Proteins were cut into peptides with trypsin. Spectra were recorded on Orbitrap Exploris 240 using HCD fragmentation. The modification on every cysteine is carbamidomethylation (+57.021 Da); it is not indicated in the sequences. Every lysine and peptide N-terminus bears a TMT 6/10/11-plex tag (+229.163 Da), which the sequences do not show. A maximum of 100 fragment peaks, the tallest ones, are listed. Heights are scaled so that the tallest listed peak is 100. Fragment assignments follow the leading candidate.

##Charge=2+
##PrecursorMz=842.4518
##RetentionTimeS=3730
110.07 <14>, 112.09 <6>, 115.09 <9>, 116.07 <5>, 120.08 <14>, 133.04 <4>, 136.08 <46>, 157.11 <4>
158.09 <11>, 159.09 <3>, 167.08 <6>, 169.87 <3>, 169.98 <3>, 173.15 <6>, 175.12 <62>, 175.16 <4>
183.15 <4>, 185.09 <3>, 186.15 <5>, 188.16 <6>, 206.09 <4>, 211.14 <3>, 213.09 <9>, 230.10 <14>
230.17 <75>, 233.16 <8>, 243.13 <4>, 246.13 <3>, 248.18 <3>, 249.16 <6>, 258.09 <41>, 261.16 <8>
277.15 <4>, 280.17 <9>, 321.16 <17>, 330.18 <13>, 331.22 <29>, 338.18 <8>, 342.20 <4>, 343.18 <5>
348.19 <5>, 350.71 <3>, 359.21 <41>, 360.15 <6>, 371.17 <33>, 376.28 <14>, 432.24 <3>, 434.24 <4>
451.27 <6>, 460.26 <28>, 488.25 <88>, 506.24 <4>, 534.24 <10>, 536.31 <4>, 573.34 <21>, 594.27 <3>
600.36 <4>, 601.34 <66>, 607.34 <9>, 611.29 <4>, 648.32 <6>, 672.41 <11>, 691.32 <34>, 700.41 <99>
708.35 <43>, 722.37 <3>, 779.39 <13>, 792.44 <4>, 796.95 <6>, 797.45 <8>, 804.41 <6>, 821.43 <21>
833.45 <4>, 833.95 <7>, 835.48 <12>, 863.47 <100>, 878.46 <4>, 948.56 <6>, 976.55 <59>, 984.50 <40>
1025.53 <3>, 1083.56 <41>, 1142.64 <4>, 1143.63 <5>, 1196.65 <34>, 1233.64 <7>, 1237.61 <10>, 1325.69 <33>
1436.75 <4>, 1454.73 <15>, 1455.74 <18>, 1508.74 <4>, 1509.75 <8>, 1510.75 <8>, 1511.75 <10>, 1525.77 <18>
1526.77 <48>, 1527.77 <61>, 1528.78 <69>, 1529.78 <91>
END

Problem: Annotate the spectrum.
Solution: 175.12 y1 +R, 338.18 y2 +Y, 451.27 y3 +I, 611.29 y4 +C, 708.35 y5 +P, 821.43 y6 +L, 984.50 y7 +Y, 1083.56 y8 +V, 1196.65 y9 +I, 1325.69 y10 +E, 359.21 b1 +E, 488.25 b2 +E, 601.34 b3 +I, 700.41 b4 +V, 863.47 b5 +Y, 976.55 b6 +L, 1233.64 b8 +PC, 157.11 y1-H2O, 158.09 y1-NH3, 321.16 y2-NH3, 434.24 y3-NH3, 594.27 y4-NH3, 691.32 y5-NH3, 804.41 y6-NH3, 331.22 a1, 460.26 a2, 573.34 a3, 672.41 a4, 835.48 a5, 948.56 a6, 833.45 precursor-H2O^2+, 183.15 int(LP-CO), 211.14 int(LP), 230.10 int(PC-CO), 243.13 int(EI), 249.16 int(YL-CO), 258.09 int(PC), 277.15 int(YL), 342.20 int(EIV), 371.17 int(LPC), 534.24 int(YLPC), 112.09 immonium R-NH3, 133.04 immonium C(cam), 136.08 immonium Y, 230.17 intact tag, 833.95 precursor-H2O^2+ iso1

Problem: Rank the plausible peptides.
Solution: EEIVYLPCIYR
ID confidence: 99%